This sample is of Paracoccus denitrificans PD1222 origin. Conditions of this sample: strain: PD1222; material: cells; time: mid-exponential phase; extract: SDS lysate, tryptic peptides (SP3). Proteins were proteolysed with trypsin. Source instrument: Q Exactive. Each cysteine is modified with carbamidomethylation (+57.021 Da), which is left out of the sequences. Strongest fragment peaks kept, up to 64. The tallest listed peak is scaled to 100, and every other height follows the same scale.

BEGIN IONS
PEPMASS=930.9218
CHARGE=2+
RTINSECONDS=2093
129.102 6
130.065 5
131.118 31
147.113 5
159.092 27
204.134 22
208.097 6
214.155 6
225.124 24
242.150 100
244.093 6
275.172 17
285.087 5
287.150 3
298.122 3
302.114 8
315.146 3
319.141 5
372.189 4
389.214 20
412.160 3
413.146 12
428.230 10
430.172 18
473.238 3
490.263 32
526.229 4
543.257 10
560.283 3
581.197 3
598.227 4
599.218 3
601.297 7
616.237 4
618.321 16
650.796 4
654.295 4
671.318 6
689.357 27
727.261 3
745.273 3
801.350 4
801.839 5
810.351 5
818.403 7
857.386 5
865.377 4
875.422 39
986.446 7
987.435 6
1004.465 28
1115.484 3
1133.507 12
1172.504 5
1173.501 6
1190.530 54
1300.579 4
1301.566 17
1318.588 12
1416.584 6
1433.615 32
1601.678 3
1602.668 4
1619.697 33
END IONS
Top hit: LQWDQGEEGEAQTNAGK, probability 0.99
Modified residues: none
Monoisotopic mass: 1859.8286 Da
Precursor error: +0.2 ppm
Cleavages seen: 15 of 16
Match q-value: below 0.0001
Source protein: Outer membrane porin (Pden_2763, A1B5Q3)
Organism: Paracoccus denitrificans
Fragment ions:
129.102	y(1)-H2O
147.113	y(1)
159.092	immonium W
204.134	y(2)
214.155	a(2)
225.124	b(2)-NH3
242.150	b(2)
244.093	internal DQ
275.172	y(3)
287.150	internal QW-CO
302.114	internal WD
315.146	internal QW
372.189	y(4)-NH3
389.214	y(4)
428.230	b(3)
430.172	internal QWD
473.238	y(5)-NH3
490.263	y(5)
526.229	b(4)-NH3
543.257	b(4)
601.297	y(6)-NH3
618.321	y(6)
650.796	y(13)-H2O²⁺
654.295	b(5)-NH3
671.318	b(5)
689.357	y(7)
801.350	y(15)-H2O²⁺
801.839	y(15)-NH3²⁺
810.351	y(15)²⁺
818.403	y(8)
857.386	b(7)
865.377	y(16)-H2O²⁺
875.422	y(9)
986.446	y(10)-H2O
987.435	y(10)-NH3
1004.465	y(10)
1133.507	y(11)
1173.501	y(12)-NH3
1190.530	y(12)
1300.579	y(13)-H2O
1301.566	y(13)-NH3
1318.588	y(13)
1416.584	y(14)-NH3
1433.615	y(14)
1601.678	y(15)-H2O
1602.668	y(15)-NH3
1619.697	y(15)